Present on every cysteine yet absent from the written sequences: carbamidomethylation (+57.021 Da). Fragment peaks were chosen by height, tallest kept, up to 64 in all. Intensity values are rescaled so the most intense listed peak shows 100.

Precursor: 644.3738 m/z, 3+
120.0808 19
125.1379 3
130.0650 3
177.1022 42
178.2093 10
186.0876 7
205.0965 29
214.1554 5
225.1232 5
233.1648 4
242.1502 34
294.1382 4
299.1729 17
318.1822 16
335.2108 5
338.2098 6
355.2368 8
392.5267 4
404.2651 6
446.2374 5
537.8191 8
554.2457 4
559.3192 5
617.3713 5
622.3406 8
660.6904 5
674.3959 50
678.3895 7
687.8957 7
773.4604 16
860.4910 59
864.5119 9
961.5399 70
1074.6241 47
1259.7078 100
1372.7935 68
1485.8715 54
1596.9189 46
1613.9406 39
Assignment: GFLQLLGQLTSVGNVTRK
Probability correct: 0.99
Molecular formula: C86H147N25O25; Calculated monoisotopic mass: 1930.1000 Da; Mass error: -0.2 ppm; Intensity explained: 90%; Cleavages seen: 12 of 17; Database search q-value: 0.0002; Precursor neutral mass: 1930.100 Da; Residues whose order the peaks leave open: G1-F2, G7-Q8, N14-V15, T16-K18
Identified fragments:
120.0808 19 imm F
125.1379 3 n/a
130.0650 3 n/a
177.1022 42 a2
178.2093 10 n/a
186.0876 7 internal GQ
205.0965 29 b2
214.1554 5 internal LQ-CO
225.1232 5 n/a
233.1648 4 n/a
242.1502 34 internal LQ
294.1382 4 n/a
299.1729 17 internal LGQ
318.1822 16 b3
335.2108 5 n/a
338.2098 6 n/a
355.2368 8 n/a
392.5267 4 n/a
404.2651 6 y3
446.2374 5 b4
537.8191 8 y10(2+)
554.2457 4 n/a
559.3192 5 b5
617.3713 5 y5
622.3406 8 n/a
660.6904 5 n/a
674.3959 50 y6
678.3895 7 y13-NH3(2+)
687.8957 7 n/a
773.4604 16 y7
860.4910 59 y8
864.5119 9 n/a
961.5399 70 y9
1074.6241 47 y10
1259.7078 100 y12
1372.7935 68 y13
1485.8715 54 y14
1596.9189 46 y15-NH3
1613.9406 39 y15

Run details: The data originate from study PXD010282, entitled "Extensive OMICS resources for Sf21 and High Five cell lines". Species in the dataset: Spodoptera frugiperda and Trichoplusia ni. Conditions of this sample: strain: High Five; material: cells; extract: tryptic peptides, high pH reversed-phase prefractionated; method: MaxQuant Andromeda peak list, HCD FTMS. Digestion enzyme: trypsin. The software merged each recognised isotope cluster into one peak at charge 1.